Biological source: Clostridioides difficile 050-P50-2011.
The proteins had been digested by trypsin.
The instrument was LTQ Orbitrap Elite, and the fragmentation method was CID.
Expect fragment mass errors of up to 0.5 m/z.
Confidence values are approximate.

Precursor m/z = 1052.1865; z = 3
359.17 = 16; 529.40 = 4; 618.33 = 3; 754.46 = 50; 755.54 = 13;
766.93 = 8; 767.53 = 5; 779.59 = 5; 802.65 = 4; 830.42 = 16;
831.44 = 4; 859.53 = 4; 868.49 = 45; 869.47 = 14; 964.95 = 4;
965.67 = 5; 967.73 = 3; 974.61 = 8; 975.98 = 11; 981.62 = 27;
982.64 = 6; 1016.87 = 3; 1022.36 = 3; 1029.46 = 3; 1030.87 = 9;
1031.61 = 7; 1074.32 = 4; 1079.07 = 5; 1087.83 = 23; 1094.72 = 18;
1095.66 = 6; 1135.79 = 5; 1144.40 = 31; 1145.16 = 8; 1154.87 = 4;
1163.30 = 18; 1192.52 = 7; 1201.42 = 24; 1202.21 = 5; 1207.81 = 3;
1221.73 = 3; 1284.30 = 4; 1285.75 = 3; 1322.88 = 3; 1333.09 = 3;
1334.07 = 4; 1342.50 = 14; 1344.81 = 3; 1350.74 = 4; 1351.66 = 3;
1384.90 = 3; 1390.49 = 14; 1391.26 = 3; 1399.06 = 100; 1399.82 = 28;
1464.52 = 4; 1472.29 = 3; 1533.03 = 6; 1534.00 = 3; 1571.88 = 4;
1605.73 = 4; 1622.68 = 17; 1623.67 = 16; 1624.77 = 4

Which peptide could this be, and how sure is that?
VLPEEDM[+15.9949]PFM[+15.9949]ENGTPLDIILNPQGIPSR (almost certain)

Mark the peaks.
359.17: y3
529.40: y5
754.46: y7
868.49: y8
981.62: y9
1094.72: y10
1207.81: y11
1322.88: y12
1533.03: y14
766.93: y14^2+
967.73: y18^2+
1163.30: y21^2+
830.42: b7
1350.74: b11
1464.52: b12
1622.68: b14
974.61: b17^2+
1030.87: b18^2+
1087.83: b19^2+
1144.40: b20^2+
1201.42: b21^2+
1342.50: b24^2+
1399.06: b25^2+
1605.73: b14-17
755.54: y7 13C
831.44: b7 13C
869.47: y8 13C
982.64: y9 13C
1095.66: y10 13C
1351.66: b11 13C
1534.00: y14 13C
1623.67: b14 13C

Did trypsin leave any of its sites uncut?
Zero.

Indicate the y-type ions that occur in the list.
y3, y5, y7, y8, y9, y10, y11, y12, y14, y18 and y21.